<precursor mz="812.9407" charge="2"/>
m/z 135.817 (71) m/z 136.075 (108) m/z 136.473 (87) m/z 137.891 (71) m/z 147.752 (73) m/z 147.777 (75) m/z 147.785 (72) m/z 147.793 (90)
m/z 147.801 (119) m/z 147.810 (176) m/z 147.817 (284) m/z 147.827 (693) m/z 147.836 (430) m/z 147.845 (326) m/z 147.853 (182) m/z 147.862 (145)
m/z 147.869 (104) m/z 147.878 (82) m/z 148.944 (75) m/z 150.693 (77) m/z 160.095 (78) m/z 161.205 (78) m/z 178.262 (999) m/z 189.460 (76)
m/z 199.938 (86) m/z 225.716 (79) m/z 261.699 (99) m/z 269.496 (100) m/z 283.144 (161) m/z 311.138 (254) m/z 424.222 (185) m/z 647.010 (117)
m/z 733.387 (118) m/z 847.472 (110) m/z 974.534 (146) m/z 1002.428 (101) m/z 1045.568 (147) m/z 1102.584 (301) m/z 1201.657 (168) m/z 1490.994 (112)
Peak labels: 733.387 y6, 974.534 y9, 1045.568 y10, 1102.584 y11, 1201.657 y12, 311.138 b2, 424.222 b3, 283.144 a2, 136.075 immonium Y
What it could be:
1. YFLVGAGAIGC[+57.0215]E[+14.0157]LLK	outside chance, 35%
2. anything else	favoured, 65%

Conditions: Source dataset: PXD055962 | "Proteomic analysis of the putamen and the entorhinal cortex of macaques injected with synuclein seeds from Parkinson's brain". Conditions of this sample: organism: Papio (baboon). Protein cleavage by trypsin. These are HCD spectra acquired on Orbitrap Fusion Lumos.